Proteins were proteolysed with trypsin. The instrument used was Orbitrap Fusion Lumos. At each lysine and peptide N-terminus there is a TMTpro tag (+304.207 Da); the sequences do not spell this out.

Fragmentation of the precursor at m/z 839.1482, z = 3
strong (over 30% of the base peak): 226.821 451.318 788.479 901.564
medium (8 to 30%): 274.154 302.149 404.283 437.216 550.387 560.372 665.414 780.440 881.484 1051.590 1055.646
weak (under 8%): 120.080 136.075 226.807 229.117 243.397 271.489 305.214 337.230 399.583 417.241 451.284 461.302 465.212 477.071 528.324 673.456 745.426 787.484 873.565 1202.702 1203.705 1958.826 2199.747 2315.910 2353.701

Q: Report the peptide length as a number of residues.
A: The peptide is 18 residues long.

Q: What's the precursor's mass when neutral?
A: Take the m/z, subtract 1.00728, multiply what remains by 3, and you get 2514.423 Da.

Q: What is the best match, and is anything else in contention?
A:
  VGVLDIPGFYVGLTDDVK (confidence 0.99)

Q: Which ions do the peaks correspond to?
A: 901.56 is b6+; 788.48 is b5+; 451.32 is y1+; 550.39 is y2+; 881.48 is y5+; 302.15 is int(PGF); 780.44 is y4+; 1051.59 is y7+; 560.37 is b3+; 665.41 is y3+; 404.28 is b1+; 1055.65 is b8+; 673.46 is b4+; 461.30 is b2+; 305.21 is tag ion; 465.21 is int(PGFY); 873.57 is a6+; 1202.70 is b9+; 120.08 is immonium F; 229.12 is int(LD); 136.08 is immonium Y

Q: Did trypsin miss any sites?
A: No missed sites.

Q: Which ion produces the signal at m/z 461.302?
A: The peak at m/z 461.302 is assigned to b2+, which represents the first 2 residues (VG), charge 1+.

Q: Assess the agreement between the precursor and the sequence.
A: The calculated m/z comes out at 839.1483, for an error of -0.1 ppm.

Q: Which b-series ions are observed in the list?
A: b1, b2, b3, b4, b5, b6, b8 and b9.